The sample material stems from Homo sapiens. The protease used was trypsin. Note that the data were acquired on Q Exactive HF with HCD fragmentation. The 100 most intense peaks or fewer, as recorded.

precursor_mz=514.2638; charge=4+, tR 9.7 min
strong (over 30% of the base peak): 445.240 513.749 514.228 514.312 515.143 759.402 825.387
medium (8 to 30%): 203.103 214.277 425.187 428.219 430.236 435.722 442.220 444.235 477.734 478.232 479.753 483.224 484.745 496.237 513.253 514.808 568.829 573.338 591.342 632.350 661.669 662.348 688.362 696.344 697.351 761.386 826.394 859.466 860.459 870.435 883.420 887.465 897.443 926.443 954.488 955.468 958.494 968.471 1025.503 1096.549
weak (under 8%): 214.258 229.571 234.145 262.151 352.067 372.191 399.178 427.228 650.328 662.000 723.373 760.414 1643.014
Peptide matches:
#1 AGADRPK[Lactyl]GEAAAQADKPNSK (85%)
#2 none of these (15%)
Mods: lactylation on K7
Molecular formula: C84H140N28O32
Calculated mass: 2053.0188 Da
Explained intensity: 32%
Backbone bonds with an ion: 10 of 19
Protein match: Inhibitor of growth protein 1 (ING1, Q9UK53)
Position in protein: 272-291
Neutral mass: 2053.026 Da
What each peak is: 234.145 y2 | 427.228 y4-H2O | 428.219 y4-NH3 | 435.722 y8-NH3++ | 444.235 y8++ | 445.240 y4 | 477.734 b9++ | 478.232 b9++ M+1 | 479.753 y9++ | 573.338 y5 | 661.669 y19+++ | 662.000 y19+++ M+1 | 688.362 y6 | 759.402 y7 | 870.435 y8-NH3 | 887.465 y8 | 954.488 y18-H2O++ | 958.494 y9 | 1025.503 b10 | 1096.549 b11